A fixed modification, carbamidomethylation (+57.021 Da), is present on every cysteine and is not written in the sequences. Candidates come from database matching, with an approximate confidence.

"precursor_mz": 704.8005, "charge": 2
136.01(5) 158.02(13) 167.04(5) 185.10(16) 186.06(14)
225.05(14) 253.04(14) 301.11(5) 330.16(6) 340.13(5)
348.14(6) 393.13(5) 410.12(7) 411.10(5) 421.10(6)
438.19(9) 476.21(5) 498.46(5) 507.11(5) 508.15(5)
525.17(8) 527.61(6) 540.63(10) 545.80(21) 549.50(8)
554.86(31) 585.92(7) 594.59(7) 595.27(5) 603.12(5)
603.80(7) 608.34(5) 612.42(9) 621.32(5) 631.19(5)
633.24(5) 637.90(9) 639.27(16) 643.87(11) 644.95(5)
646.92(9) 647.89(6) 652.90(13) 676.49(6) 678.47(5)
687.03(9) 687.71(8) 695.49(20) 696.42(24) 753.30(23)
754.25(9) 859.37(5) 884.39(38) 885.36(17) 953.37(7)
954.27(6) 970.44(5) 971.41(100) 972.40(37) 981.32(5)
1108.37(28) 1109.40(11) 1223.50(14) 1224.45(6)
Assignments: 136.01 immonium Y | 158.02 a2 | 167.04 y1-H2O | 185.10 y1 | 186.06 b2 | 301.11 b3 | 330.16 y2-H2O | 348.14 y2 | 410.12 a4 | 421.10 b4-NH3 | 438.19 b4 | 476.21 y3 | 507.11 b5-H2O | 508.15 b5-NH3 | 525.17 b5 | 545.80 y8-H2O^2 | 554.86 y8^2 | 612.42 y9^2 | 621.32 y4-H2O | 639.27 y4 | 753.30 y5 | 754.25 y5 M+1 | 884.39 y6 | 885.36 y6 M+1 | 953.37 y7-H2O | 971.41 y7 | 972.40 y7 M+1 | 1108.37 y8 | 1109.40 y8 M+1 | 1223.50 y9 | 1224.45 b10
ID: NADHSMNYQYR(+10) [confident]
Calculated monoisotopic mass: 1407.5865 Da | Matched intensity: 65% | Cleavages seen: 9 of 10 | Precursor neutral mass: 1407.586 Da | Order taken from the database: N1-A2

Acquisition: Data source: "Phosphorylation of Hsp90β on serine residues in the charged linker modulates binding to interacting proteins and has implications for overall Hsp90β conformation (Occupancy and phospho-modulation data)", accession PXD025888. The sample under study is from Homo sapiens. The experiment used Orbitrap Fusion as its mass spectrometer. Expect fragment mass errors of up to 0.5 m/z.